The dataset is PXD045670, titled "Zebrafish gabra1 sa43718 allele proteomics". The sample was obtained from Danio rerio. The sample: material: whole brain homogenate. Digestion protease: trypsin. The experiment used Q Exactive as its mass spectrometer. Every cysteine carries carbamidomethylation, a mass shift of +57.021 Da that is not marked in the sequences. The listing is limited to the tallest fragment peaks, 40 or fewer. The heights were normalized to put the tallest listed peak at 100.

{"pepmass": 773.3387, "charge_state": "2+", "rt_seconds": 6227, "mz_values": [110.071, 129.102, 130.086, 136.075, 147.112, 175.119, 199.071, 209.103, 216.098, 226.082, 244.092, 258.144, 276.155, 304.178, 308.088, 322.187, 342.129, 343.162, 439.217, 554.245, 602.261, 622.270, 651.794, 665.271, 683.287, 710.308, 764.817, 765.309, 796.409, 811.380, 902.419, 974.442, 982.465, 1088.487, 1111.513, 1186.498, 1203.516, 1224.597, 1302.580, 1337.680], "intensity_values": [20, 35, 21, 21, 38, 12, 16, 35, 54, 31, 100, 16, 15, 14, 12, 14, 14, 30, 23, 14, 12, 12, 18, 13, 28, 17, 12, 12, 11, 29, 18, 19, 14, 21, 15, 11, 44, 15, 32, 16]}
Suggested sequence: NEVDNYKEDYEK (99%)
Modified residues: none | Elemental formula: C66H96N16O27 | Calculated monoisotopic mass: 1544.6631 Da | Error: -0.2 ppm | Explained intensity: 69% | Bonds covered: 10 of 11 | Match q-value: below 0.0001 | Source protein: Spectrin beta chain (sptbn2, A0AB32TRJ9)
Ion assignments:
y1-H2O	129.102
y1-NH3	130.086
Imm-Y	136.075
y1	147.112
a2	216.098
b2-H2O	226.082
b2	244.092
y2-H2O	258.144
y2	276.155
b3	343.162
y3	439.217
y4	554.245
y9++	602.261
y10++	651.794
y5-H2O	665.271
y5	683.287
precursor-NH3++	764.817
y6	811.380
y7	974.442
y8	1088.487
y9	1203.516
y10	1302.580